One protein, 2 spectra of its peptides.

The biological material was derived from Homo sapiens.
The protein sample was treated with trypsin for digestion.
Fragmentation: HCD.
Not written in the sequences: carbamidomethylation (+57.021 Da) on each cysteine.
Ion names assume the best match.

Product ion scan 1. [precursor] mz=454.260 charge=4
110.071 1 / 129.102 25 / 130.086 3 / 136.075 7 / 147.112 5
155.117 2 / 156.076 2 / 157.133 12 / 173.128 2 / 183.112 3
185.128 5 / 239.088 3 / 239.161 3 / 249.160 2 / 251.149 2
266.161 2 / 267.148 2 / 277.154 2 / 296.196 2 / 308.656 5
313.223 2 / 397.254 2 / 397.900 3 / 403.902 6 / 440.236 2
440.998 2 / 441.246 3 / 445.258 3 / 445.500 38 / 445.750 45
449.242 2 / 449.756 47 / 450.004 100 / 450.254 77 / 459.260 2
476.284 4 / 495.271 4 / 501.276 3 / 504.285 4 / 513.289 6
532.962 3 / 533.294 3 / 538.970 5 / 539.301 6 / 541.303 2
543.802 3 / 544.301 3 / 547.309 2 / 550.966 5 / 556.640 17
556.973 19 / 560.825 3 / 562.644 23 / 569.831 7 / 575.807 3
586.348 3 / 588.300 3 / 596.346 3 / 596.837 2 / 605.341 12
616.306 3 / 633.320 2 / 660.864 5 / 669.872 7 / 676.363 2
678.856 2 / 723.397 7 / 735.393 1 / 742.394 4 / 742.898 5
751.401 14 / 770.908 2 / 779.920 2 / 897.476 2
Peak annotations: 147.112 [y1 +K] | 397.254 [y3 +LH] | 897.476 [y7] | 449.242 [y7++] | 513.289 [y8++ +K] | 569.831 [y9++ +L] | 403.902 [y10+++ +A] | 669.872 [y11++ +E] | 751.401 [y12++ +Y] | 501.276 [y12+++] | 538.970 [y13+++ +L] | 562.644 [y14+++ +A] | 313.223 [b3 +KAL] | 476.284 [b4 +Y] | 676.363 [b6 +EA] | 556.640 [b14+++] | 129.102 [y1-H2O] | 130.086 [y1-NH3] | 266.161 [y2-H2O] | 440.236 [y7-H2O++] | 504.285 [y8-H2O++] | 560.825 [y9-H2O++] | 596.346 [y10-H2O++] | 596.837 [y10-NH3++] | 660.864 [y11-H2O++] | 742.394 [y12-H2O++] | 183.112 [b2-NH3] | 296.196 [b3-NH3] | 459.260 [b4-NH3] | 588.300 [b5-NH3] | 449.756 [precursor-H2O++++] | 450.004 [precursor-NH3++++] | 605.341 [precursor+++] | 157.133 [AL-CO internal] | 185.128 [AL internal] | 249.160 [LY-CO internal] | 251.149 [LH internal] | 277.154 [LY internal] | 110.071 [Imm-H] | 136.075 [Imm-Y] | 450.254 [precursor-NH3++++ M+1] | 539.301 [y13+++ M+1] | 556.973 [b14+++ M+1] | 742.898 [y12-H2O++ M+1]
Interpretation: KALYEALKENEKLHK, probability 0.99

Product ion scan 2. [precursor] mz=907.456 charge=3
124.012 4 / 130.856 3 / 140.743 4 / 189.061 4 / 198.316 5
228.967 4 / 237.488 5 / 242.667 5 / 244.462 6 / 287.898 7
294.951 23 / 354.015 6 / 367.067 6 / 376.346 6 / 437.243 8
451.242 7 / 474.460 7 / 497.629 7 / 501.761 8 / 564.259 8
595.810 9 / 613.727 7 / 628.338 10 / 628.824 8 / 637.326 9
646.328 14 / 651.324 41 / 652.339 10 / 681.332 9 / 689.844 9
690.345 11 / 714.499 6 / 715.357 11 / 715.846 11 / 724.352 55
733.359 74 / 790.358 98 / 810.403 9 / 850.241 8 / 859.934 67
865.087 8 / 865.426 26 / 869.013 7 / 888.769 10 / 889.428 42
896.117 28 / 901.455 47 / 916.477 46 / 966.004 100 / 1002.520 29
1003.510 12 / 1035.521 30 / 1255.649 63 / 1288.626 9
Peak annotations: 564.259 [y5] | 790.358 [y7 +PE] | 889.428 [y8 +V] | 1255.649 [y12] | 628.338 [y12++] | 715.357 [y14++ +SS] | 1035.521 [y20++] | 651.324 [b5] | 451.242 [b7++ +HL] | 1002.520 [b8 +T] | 501.761 [b8++] | 595.810 [b10++ +ST] | 646.328 [b11++ +T] | 689.844 [b12++ +S] | 733.359 [b13++ +S] | 810.403 [b15++ +PG] | 859.934 [b16++ +V] | 916.477 [b17++ +I] | 966.004 [b18++ +V] | 637.326 [b11-H2O++] | 681.332 [b12-NH3++] | 724.352 [b13-H2O++] | 901.455 [precursor-H2O+++] | 690.345 [b12++ M+1]
Interpretation: KHRNDHLTSTTSSPGVIVPESSENK, probability 0.99

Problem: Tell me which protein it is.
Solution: Geminin (GMNN, O75496).

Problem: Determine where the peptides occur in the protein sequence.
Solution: KHRNDHLTSTTSSPGVIVPESSENK (52-76), KALYEALKENEKLHK (108-122).

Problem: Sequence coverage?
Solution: In residues: 40 of 209, or 19%.